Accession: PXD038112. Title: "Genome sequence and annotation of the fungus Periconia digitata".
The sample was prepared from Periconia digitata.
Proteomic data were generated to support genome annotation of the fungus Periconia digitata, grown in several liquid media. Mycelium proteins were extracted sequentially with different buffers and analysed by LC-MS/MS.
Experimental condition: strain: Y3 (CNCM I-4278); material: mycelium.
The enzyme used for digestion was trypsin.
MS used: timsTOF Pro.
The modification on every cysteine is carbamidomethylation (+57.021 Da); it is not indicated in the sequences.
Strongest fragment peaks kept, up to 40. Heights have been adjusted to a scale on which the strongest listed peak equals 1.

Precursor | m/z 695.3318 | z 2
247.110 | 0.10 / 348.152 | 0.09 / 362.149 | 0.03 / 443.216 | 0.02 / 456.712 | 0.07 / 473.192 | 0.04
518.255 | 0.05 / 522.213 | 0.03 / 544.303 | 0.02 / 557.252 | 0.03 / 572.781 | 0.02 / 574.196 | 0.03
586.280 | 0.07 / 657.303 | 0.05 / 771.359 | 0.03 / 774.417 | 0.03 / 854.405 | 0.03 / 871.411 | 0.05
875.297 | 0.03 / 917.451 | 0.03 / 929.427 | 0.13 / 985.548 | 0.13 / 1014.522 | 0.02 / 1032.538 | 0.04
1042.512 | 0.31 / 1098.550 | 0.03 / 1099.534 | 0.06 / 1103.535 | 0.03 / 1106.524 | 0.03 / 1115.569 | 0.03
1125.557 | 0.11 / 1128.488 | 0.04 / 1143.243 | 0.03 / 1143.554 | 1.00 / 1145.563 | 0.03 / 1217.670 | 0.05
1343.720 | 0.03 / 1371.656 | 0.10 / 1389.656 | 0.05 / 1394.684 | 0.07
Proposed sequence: HFGMIAGGTGITPM
P(correct): 99%
Modifications: none
Calculated mass: 1388.6581 Da
Precursor error: -6.5 ppm
Bond coverage: 7 of 13
Source protein: NADH-cytochrome b5 reductase (PDIGIT_LOCUS14039, A0A9W4US58)
Location: 170-183
Precursor neutral mass: 1388.649 Da
Order not fixed by the main ion series: H1-M4, A6-G8, P13-M14
Explained peaks:
* 247.110 = y2
* 348.152 = y3
* 473.192 = b4
* 518.255 = y5
* 586.280 = b5
* 771.359 = b8
* 854.405 = b9-H2O
* 929.427 = b10
* 1042.512 = b11
* 1115.569 = a12
* 1125.557 = b12-H2O
* 1143.554 = b12
* 1389.656 = precursor